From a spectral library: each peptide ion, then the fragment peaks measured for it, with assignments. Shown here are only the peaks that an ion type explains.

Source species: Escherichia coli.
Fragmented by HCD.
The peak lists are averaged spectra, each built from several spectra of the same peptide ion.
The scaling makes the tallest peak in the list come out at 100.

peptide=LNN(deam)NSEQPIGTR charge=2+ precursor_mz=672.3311
101.071 4 imm. Q
112.087 2 imm. R-NH3
157.108 2 y1-H2O
158.092 2 y1-NH3
175.119 25 y1
184.071 5 internal NS-H2O
200.139 6 a2
202.082 5 internal NS
211.107 9 b2-NH3
228.134 18 b2
276.166 4 y2
325.151 2 b3-H2O
333.188 38 y3
343.161 6 b3
344.119 5 internal NN(deam)N
440.176 4 b4-NH3
446.271 5 y4
457.203 3 b4
525.310 2 y5-H2O
526.299 6 y5-NH3
527.209 2 b5-NH3
543.324 100 y5
607.277 3 y11-NH3++
615.787 5 y11++
653.370 3 y6-H2O
654.362 6 y6-NH3
782.411 3 y7-H2O
784.312 3 b7-NH3
800.425 24 y7
869.439 3 y8-H2O
870.429 2 y8-NH3
887.457 41 y8
984.468 3 y9-NH3
1001.499 19 y9
1098.508 4 y10-H2O
1099.498 6 y10-NH3
1116.527 40 y10
1213.538 4 y11-NH3
1230.569 8 y11
Assignment confidence: 99%